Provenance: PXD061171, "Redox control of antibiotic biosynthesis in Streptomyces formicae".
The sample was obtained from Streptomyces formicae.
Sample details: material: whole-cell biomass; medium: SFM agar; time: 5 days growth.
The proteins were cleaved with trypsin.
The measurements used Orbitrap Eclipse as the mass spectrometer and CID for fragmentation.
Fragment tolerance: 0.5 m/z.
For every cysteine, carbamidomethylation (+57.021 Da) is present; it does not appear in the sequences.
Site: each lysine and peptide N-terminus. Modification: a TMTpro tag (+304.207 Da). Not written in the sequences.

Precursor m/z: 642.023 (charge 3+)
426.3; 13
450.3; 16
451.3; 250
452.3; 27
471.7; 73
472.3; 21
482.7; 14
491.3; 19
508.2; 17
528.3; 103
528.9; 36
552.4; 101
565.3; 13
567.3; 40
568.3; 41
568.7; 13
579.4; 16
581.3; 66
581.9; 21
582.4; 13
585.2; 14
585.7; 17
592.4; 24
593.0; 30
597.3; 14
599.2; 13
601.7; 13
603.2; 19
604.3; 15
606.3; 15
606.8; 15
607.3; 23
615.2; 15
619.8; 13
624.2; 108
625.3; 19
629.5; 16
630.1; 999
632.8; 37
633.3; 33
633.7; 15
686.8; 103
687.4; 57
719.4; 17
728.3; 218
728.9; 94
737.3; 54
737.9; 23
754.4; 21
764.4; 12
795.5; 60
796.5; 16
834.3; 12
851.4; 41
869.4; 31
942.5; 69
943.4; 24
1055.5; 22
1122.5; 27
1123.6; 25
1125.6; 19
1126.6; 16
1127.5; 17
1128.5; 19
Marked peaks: {"y1 +K": 451.3, "y2 +T": 552.4, "y4 +DS": 754.4, "y5 +D": 869.4, "b4": 795.5, "b5 +F": 942.5, "b5++": 471.7, "b6 +L": 1055.5, "b6++": 528.3, "b9++ +DDS": 686.8, "y5-H2O": 851.4, "b10-H2O++": 728.3, "y1 13C": 452.3, "b4 13C": 796.5, "b5 13C": 943.4}
Assignment: TEFLFLDDSTK 0.99
Mods: only the fixed ones
Formula: C76[13C]14H140N14[15N]4O27
Calculated monoisotopic mass: 1923.0486 Da
Bonds covered: 6 of 10
Protein match: Phosphoenolpyruvate-protein phosphotransferase (KY5_1120, A0A291Q3P3)
Location: 289-299
Protein's organism: Streptomyces formicae